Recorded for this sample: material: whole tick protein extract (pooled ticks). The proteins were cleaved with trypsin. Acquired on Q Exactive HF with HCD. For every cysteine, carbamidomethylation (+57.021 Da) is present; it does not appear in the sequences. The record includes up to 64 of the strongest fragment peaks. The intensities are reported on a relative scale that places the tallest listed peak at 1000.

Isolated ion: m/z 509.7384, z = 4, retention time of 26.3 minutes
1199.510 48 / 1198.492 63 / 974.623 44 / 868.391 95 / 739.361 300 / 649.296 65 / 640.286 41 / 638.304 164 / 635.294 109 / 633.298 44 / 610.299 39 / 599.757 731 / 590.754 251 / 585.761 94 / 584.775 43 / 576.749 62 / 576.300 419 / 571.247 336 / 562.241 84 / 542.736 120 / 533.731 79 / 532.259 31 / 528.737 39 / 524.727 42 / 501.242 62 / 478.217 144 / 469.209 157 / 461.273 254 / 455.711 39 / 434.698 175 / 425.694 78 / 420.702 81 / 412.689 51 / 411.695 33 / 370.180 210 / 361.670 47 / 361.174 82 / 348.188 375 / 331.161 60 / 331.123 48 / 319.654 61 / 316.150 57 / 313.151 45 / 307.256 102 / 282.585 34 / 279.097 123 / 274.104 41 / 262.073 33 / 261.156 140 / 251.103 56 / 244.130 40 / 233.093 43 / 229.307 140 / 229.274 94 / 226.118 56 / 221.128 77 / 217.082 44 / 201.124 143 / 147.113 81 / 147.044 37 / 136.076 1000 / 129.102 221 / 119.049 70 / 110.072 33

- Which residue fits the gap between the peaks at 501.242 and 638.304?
  They sit 137.062 apart, and that matches histidine (H) (residue mass 137.059).

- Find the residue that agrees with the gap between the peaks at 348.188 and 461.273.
  The peaks are 113.085 apart, matching leucine or isoleucine (L/I) with residue mass 113.084.

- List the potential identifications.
  GTRGEHTESEGGVYDISNK, probability 99%

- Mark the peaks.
  136.076 immonium Y; 599.757 b12^2; 576.300 y5; 348.188 y3; 571.247 b11^2; 461.273 y4; 590.754 b12-H2O^2; 129.102 y1-H2O; 370.180 b7^2; 434.698 b8^2; 638.304 b6; 469.209 b9-H2O^2; 478.217 b9^2; 201.124 internal IS; 261.156 y2; 279.097 internal YD; 542.736 b10^2; 868.391 b8; 562.241 b11-H2O^2; 361.174 b7-H2O^2; 147.113 y1; 533.731 b10-H2O^2; 425.694 b8-H2O^2; 649.296 b13^2; 501.242 b5; 319.654 b6^2; 331.161 y3-NH3; 316.150 internal DIS; 251.103 internal YD-CO; 331.123 internal SEGG; 361.670 b7-NH3^2; 217.082 internal ES; 584.775 y11^2; 640.286 b13-H2O^2; 274.104 internal SEG; 244.130 y2-NH3; 110.072 immonium H; 532.259 y10-H2O^2

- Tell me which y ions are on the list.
  y1, y2, y3, y4, y5 and y11.